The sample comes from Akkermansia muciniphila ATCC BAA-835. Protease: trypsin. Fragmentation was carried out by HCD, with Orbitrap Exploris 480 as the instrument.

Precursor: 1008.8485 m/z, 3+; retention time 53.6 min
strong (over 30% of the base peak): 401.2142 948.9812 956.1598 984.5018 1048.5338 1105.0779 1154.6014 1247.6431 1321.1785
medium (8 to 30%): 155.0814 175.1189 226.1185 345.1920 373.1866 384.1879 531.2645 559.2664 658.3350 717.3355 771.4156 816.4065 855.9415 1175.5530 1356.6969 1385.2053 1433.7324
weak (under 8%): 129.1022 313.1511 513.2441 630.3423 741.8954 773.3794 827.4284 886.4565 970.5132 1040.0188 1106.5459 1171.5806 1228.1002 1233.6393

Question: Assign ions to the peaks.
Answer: 175.1189 y1 | 401.2142 y3 | 773.3794 y7 | 886.4565 y8 | 741.8954 y13 2+ | 827.4284 y15 2+ | 855.9415 y16 2+ | 984.5018 y18 2+ | 1048.5338 y19 2+ | 1105.0779 y20 2+ | 1154.6014 y21 2+ | 1247.6431 y22 2+ | 1321.1785 y23 2+ | 1356.6969 y24 2+ | 1385.2053 y25 2+ | 1433.7324 y26 2+ | 956.1598 y26 3+ | 313.1511 b4 | 384.1879 b5 | 717.3355 b7 | 816.4065 b8 | 948.9812 b18 2+ | 1040.0188 y19-NH3 2+ | 513.2441 b6-H2O | 155.0814 int(PG) | 226.1185 int(PGA) | 373.1866 int(PGAF) | 559.2664 int(PGAFW) | 658.3350 int(PGAFWV)

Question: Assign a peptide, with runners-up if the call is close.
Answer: ASPGAFWVIQAWGGNPTRELLSGLDPER (prob. 99%)